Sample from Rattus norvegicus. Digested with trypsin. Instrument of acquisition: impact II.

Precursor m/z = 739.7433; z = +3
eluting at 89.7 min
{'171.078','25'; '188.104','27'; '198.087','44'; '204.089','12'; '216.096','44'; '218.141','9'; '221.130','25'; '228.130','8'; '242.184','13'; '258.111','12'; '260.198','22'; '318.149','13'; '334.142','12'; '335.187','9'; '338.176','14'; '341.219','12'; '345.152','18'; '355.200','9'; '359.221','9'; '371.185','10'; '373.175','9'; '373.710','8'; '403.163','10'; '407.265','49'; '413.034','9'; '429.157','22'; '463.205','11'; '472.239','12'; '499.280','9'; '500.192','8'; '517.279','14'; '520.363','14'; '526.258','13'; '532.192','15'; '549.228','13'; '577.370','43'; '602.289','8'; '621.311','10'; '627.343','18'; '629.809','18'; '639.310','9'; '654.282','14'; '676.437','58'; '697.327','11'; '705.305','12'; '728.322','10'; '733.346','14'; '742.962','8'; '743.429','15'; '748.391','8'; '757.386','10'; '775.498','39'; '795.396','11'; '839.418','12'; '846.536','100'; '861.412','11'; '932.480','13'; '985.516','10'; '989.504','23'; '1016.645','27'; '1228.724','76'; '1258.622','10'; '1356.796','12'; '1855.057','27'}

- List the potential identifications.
  NTFGEALKQPDGIAVVGIFLK
Probability: 0.99

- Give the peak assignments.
  260.20 (y2) | 407.27 (y3) | 577.37 (y5) | 676.44 (y6) | 775.50 (y7) | 846.54 (y8) | 1016.65 (y10) | 1228.72 (y12) | 1356.80 (y13) | 1855.06 (y18) | 216.10 (b2) | 549.23 (b5) | 733.35 (b7) | 989.50 (b9) | 1258.62 (b12) | 629.81 (b12++) | 242.18 (y2-H2O) | 198.09 (b2-H2O) | 345.15 (b3-H2O) | 403.16 (b4-NH3) | 188.10 (a2) | 341.22 (int(GIAV))

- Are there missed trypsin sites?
  1, C-terminal to K8.

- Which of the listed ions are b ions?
  b2, b5, b7, b9 and b12.

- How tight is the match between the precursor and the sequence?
  From the calculated m/z, 739.7474, an error of -5.6 ppm follows.

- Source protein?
  Carbonic anhydrase 3 (Ca3, P14141), residues 128 to 148.